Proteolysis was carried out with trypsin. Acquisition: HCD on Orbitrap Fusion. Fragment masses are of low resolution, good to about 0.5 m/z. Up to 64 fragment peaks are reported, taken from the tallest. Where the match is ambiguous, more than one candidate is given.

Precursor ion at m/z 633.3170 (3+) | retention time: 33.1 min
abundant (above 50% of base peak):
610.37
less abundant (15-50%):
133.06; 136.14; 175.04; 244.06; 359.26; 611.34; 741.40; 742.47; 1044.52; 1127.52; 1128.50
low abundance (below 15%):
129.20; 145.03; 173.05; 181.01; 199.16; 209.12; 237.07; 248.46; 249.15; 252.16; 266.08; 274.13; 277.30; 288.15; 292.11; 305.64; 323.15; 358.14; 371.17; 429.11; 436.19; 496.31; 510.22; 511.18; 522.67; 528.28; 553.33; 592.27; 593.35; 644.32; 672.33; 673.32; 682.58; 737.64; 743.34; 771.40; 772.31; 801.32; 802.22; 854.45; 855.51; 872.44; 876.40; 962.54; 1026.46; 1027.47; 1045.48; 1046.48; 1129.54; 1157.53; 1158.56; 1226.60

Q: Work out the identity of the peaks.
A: {"imm. Y": 136.14, "b2+": 145.03, "y1+": 175.04, "b3+": 244.06, "y4++": 249.15, "y5++": 277.30, "y2+": 288.15, "y6++": 305.64, "y3+": 359.26, "y4+": 496.31, "b10++": 522.67, "y5+": 553.33, "y6-H2O+": 592.27, "y6-NH3+": 593.35, "y6+": 610.37, "y6+ isotope": 611.34, "a6+": 644.32, "b6+": 672.33, "y13++": 682.58, "y7+": 741.40, "y7+ isotope": 742.47, "b7+": 771.40, "b7+ isotope": 772.31, "y8+": 854.45, "b8+": 872.44, "y10+ or b10-H2O+": 1026.46, "b10+": 1044.52, "b10+ isotope": 1045.48, "y11+": 1127.52, "y11+ isotope": 1128.50, "b11+": 1157.53, "b11+ isotope": 1158.56, "y12+": 1226.60}

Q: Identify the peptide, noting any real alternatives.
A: SGVYQHVTGDLMGGHAIR
Assignment confidence: firm